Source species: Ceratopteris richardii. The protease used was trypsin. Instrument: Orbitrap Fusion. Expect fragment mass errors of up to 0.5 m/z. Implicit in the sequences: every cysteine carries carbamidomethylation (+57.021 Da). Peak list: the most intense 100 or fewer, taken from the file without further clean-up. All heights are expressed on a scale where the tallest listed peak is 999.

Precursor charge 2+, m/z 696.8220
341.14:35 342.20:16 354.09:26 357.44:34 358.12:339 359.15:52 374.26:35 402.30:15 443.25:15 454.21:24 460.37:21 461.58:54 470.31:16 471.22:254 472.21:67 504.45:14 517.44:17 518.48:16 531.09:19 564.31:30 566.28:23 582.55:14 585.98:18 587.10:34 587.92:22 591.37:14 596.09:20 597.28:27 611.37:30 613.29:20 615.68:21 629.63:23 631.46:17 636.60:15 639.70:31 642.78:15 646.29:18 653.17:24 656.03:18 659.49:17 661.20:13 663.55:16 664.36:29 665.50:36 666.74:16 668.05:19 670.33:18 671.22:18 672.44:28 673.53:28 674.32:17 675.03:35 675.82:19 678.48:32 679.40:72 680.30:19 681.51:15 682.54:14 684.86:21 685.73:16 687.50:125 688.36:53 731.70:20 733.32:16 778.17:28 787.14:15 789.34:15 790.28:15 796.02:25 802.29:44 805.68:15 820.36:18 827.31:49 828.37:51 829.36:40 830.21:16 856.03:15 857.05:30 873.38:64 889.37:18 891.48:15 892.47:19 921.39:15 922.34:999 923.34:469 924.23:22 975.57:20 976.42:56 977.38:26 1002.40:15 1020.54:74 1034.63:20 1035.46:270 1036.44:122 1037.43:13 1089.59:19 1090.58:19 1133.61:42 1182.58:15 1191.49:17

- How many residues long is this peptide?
  It contains 11 residues.

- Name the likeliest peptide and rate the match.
  NGWIPCVEFDR - firm, 99%

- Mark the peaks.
  566.28	y4
922.34	y7
1035.46	y8
611.37	y9²⁺
358.12	b3
471.22	b4
827.31	b7
341.14	b3-NH3
454.21	b4-NH3
687.50	precursor-H2O²⁺
359.15	b3 iso1
472.21	b4 iso1
923.34	y7 iso1
1036.44	y8 iso1